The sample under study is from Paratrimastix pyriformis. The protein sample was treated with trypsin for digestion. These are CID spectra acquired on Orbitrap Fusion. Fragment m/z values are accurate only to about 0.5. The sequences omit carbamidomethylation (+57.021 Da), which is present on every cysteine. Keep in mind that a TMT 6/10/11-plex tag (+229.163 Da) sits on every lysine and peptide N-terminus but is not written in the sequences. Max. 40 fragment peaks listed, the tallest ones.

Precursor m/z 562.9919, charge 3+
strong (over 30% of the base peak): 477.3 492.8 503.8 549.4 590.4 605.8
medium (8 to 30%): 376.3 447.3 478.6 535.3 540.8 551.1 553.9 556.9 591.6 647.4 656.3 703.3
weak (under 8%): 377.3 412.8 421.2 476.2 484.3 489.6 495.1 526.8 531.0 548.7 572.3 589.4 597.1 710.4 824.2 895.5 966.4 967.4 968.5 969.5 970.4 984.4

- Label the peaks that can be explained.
  y1 +K at 376.3 | y2 +T at 477.3 | y3 +L at 590.4 | y4 +I at 703.3 | y7++ +ENC at 553.9 | b4 at 710.4 | b5++ +N at 412.8 | b6 +C at 984.4 | b6++ at 492.8 | b7++ +I at 549.4 | b8++ +L at 605.8 | b9++ +T at 656.3 | y3-H2O at 572.3 | b6-H2O at 966.4 | b6-NH3 at 967.4 | b9-H2O++ at 647.4 | precursor-H2O+++ at 556.9 | y1 M+1 at 377.3 | b6-NH3 M+1 at 968.5

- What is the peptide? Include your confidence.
  HTLENCILTK [0.99]

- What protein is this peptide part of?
  Ribosomal protein S5 domain 2-type protein (PAPYR_6352, A0ABQ8UFM7), residues 75 to 84.

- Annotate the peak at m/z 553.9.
  At m/z 553.9 the ion is y7++, which denotes the last 7 residues (ENCILTK), charge 2+.

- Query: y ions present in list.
  y1, y2, y3, y4 and y7.

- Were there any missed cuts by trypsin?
  None.